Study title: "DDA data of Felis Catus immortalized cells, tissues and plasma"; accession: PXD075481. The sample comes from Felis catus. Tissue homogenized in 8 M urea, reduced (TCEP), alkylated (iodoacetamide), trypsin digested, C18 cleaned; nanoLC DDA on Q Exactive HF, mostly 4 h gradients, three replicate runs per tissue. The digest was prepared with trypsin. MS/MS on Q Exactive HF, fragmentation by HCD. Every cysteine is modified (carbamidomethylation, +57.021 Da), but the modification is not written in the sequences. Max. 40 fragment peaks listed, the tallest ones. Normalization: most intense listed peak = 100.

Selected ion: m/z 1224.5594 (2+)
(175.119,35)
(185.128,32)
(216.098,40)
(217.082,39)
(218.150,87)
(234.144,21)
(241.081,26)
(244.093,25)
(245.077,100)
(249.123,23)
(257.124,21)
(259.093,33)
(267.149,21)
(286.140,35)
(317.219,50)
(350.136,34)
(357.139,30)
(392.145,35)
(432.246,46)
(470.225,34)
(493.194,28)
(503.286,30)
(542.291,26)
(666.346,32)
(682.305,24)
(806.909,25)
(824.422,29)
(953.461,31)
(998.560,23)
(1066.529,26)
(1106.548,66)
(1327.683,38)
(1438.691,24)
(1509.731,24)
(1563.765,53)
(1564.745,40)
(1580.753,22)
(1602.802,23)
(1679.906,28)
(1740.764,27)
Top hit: DEFTNTCAADKEIESAYADVAK (firm, 99%)
Mods: only the fixed ones
Explained intensity: 57%
Cleavages seen: 14 of 21
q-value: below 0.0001
From protein: Chloride intracellular channel protein (CLIC5, A0ABI7Z8C3)
Location: 412-433
Taxon: Felis catus
Precursor neutral mass: 2447.104 Da
Residues whose order the peaks leave open: D1-E2, N5-C7, D10-E12, S15-A16, A21-K22
Marked peaks: 216.098 [internal-TN]; 217.082 [a2]; 218.150 [y2]; 245.077 [b2]; 249.123 [internal-FT]; 286.140 [internal-ADV]; 317.219 [y3]; 350.136 [internal-YAD]; 392.145 [b3]; 432.246 [y4]; 493.194 [b4]; 503.286 [y5]; 666.346 [y6]; 824.422 [y8]; 953.461 [y9]; 1066.529 [y10]; 1438.691 [y13]; 1509.731 [y14]; 1563.765 [y15-NH3]; 1580.753 [y15]